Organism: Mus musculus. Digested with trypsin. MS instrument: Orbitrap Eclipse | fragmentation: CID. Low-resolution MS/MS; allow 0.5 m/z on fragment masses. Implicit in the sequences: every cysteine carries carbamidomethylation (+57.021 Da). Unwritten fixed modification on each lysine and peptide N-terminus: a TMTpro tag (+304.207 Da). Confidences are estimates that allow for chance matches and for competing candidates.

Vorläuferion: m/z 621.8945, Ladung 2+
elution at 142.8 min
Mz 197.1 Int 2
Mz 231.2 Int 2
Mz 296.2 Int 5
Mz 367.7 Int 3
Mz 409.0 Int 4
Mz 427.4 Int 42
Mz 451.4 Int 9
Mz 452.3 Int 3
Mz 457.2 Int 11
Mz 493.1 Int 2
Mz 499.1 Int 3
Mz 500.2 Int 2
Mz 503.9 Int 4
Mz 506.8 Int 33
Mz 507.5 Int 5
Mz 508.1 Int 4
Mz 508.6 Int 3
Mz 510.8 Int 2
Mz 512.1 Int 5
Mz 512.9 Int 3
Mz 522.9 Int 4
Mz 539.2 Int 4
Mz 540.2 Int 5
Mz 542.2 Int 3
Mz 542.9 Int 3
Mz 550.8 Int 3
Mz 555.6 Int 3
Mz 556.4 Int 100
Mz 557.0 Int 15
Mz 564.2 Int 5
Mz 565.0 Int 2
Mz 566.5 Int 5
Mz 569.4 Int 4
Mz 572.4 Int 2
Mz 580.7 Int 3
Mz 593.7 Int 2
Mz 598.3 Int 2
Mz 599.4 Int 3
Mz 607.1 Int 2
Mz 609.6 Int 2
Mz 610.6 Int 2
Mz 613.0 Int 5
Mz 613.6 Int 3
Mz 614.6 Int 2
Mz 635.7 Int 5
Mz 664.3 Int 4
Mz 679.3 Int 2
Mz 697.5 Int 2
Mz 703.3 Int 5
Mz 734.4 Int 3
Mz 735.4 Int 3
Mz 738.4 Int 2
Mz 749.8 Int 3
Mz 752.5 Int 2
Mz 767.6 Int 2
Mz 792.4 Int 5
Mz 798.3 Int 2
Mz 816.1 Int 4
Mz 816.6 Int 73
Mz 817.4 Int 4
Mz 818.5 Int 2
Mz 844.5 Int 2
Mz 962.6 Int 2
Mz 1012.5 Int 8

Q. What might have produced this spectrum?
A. MAPVLPVVL
Match probability: 0.95

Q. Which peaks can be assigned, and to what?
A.
mz,ion
231.2,y(2)
427.4,y(4)
540.2,y(5)
703.3,b(4)
816.6,b(5)
1012.5,b(7)
798.3,b(5)-H2O
817.4,b(5) isotope

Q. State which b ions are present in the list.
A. b4, b5 and b7.